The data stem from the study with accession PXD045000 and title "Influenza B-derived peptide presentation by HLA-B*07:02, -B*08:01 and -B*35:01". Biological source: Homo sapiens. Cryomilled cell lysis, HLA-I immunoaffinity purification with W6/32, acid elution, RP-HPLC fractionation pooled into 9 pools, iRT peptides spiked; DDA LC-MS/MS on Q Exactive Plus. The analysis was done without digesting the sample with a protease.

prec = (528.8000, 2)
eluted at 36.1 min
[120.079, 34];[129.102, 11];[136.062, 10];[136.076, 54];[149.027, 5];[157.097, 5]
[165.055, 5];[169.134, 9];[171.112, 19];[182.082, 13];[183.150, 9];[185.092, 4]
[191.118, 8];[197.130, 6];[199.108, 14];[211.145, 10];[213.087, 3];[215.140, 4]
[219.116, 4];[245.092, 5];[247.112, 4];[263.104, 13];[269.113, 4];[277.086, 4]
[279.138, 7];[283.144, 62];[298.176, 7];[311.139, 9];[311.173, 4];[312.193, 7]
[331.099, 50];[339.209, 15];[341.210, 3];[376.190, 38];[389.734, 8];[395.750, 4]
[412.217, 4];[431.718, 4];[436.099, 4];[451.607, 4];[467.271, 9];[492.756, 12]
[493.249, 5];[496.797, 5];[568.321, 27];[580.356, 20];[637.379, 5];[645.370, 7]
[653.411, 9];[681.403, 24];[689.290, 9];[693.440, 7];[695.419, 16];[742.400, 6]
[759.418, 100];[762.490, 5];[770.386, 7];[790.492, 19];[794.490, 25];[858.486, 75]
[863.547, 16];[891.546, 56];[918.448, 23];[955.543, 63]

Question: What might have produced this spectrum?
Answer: TPVNRIPIM(ox) [confident]

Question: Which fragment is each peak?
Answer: 169.134 internal PV-CO, 171.112 a2, 183.150 internal IP-CO, 197.130 internal PV, 199.108 b2, 211.145 internal IP, 215.140 y2-CH4SO, 279.138 y2, 298.176 b3, 311.173 internal PVN, 312.193 y3-CH4SO, 341.210 b6 2+, 376.190 y3, 389.734 b7 2+, 412.217 b4, 467.271 internal PVNR, 496.797 prec-CH4SO 2+, 568.321 b5, 580.356 internal PVNRI, 645.370 y5, 653.411 a6, 681.403 b6, 695.419 y6-CH4SO, 742.400 y6-NH3, 759.418 y6, 794.490 y7-CH4SO, 858.486 y7, 863.547 a8, 891.546 b8, 955.543 y8

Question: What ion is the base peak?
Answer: The peak at m/z 759.418 is assigned to y6, which represents the last 6 residues (NRIPIM), charge 1+.